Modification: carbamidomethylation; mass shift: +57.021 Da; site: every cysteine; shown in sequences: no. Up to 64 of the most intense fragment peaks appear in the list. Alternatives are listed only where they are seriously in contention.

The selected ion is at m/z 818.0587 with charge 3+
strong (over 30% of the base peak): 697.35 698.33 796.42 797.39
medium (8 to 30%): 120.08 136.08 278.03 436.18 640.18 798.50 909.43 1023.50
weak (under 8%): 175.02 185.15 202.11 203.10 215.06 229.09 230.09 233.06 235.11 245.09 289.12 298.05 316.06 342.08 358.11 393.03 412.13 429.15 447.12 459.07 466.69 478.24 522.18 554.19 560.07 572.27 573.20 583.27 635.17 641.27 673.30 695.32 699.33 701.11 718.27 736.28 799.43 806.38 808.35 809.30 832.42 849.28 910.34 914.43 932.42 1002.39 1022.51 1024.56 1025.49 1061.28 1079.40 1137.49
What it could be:
1. YNDELTLTFMSNNLVGGFFNR, probability 0.99
Calculated monoisotopic mass: 2451.1529 Da
Error: +0.6 ppm
Bonds covered: 16 of 20
Fragment matches:
ion	m/z
immonium F	120.08
immonium Y	136.08
y1+	175.02
b2+	278.03
y2+	289.12
b3+	393.03
y3+	436.18
b4+	522.18
y4+	583.27
b5+	635.17
y5+	640.18
y5+ isotope	641.27
y6+	697.35
y6+ isotope	698.33
b6-H2O+	718.27
b6+	736.28
y7+	796.42
y7+ isotope	797.39
b7+	849.28
y8+	909.43
y8+ isotope	910.34
b8-H2O+	932.42
y9+	1023.50
y9+ isotope	1024.56
y10+	1137.49

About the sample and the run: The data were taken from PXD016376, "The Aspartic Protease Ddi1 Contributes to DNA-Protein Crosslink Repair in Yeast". Sample species: Saccharomyces cerevisiae. Proteolysis was carried out with trypsin. The instrument was Orbitrap Fusion, and the fragmentation method was HCD. Low-resolution MS/MS; allow 0.5 m/z on fragment masses.